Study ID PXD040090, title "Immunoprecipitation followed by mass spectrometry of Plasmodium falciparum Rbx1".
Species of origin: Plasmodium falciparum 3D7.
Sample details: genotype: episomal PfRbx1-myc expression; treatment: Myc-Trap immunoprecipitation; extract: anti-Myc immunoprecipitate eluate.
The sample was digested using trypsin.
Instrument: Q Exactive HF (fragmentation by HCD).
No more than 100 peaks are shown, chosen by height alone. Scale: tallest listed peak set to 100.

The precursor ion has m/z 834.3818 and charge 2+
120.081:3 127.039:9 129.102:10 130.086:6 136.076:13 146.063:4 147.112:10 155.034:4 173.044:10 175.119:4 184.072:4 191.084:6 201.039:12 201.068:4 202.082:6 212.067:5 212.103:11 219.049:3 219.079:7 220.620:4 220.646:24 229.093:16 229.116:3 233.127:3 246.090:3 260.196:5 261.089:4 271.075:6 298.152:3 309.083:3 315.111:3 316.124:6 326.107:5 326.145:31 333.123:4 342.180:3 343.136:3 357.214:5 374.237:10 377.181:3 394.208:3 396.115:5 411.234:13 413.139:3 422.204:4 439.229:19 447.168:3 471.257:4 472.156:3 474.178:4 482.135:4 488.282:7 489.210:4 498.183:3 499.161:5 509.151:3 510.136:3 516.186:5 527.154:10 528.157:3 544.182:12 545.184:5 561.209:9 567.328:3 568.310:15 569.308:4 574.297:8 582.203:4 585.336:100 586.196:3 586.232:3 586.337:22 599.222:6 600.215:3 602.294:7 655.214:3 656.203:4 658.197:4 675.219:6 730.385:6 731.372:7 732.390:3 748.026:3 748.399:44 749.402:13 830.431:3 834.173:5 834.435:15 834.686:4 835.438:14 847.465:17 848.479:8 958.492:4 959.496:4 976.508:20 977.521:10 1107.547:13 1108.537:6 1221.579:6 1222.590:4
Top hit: MSNNNMEVYPNNIK (confidence 0.99)
Modified residues: none
Intensity explained: 64%
Backbone bonds with an ion: 12 of 13
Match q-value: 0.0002
Precursor neutral mass: 1666.749 Da
Order taken from the database: M1-S2
Fragment assignments: 147.112 y1, 260.196 y2, 374.237 y3, 488.282 y4, 585.336 y5, 748.399 y6, 847.465 y7, 976.508 y8, 1107.547 y9, 1221.579 y10, 219.079 b2, 333.123 b3, 447.168 b4, 561.209 b5, 129.102 y1-H2O, 130.086 y1-NH3, 357.214 y3-NH3, 471.257 y4-NH3, 568.310 y5-NH3, 731.372 y6-NH3, 830.431 y7-NH3, 958.492 y8-H2O, 602.294 y10-H2O++, 201.068 b2-H2O, 315.111 b3-H2O, 544.182 b5-NH3, 675.219 b6-NH3, 191.084 a2, 184.072 int SN-H2O, 202.082 int SN, 212.103 int PN, 229.093 int NN, 229.116 int EV, 246.090 int NM, 261.089 int ME, 316.124 int SNN, 326.145 int PNN, 343.136 int NNN, 439.229 int PNNI, 474.178 int NNNM, 489.210 int YPNN, 136.076 Y immonium, 545.184 b5-NH3 M+1, 586.337 y5 M+1, 749.402 y6 M+1, 959.496 y8-H2O M+1, 1222.590 y10 M+1